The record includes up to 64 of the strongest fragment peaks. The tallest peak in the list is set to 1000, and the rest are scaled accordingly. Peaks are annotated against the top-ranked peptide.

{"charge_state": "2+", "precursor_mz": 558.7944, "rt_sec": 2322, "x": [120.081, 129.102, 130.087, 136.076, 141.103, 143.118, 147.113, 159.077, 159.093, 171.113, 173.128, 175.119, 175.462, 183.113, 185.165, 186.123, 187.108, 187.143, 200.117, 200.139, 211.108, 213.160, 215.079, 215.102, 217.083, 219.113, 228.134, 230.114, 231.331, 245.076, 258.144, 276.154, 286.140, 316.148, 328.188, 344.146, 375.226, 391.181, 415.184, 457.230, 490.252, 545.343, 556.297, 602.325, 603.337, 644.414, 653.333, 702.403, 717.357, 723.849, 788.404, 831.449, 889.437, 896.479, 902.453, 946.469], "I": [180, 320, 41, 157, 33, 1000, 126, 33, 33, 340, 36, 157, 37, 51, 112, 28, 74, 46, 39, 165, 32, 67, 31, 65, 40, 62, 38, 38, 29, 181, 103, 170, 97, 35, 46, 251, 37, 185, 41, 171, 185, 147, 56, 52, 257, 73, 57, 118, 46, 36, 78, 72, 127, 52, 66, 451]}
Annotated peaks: 147.113: y1+, 276.154: y2+, 391.181: y3+, 490.252: y4+, 603.337: y5+, 702.403: y6+, 831.449: y7+, 946.469: y8+, 171.113: b2+, 286.140: b3+, 415.184: b4+, 129.102: y1-H2O+, 130.087: y1-NH3+, 143.118: a2+, 258.144: a3+, 185.165: int VL-CO, 187.108: int VD-CO, 213.160: int VL, 215.102: int VD, 217.083: int DE-CO, 245.076: int DE, 328.188: int LVD, 344.146: int VDE, 457.230: int DEVL
Assignment: AVDEVLVDEK
Match confidence: very strong, 99%
Modified residues: none
Elemental formula: C48H81N11O19
Calculated monoisotopic mass: 1115.5710 Da
Matched intensity: 68%
Observed mass: 1115.574 Da
Order not fixed by the main ion series: A1-V2

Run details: For digestion, trypsin was used. MS instrument: Q Exactive HF.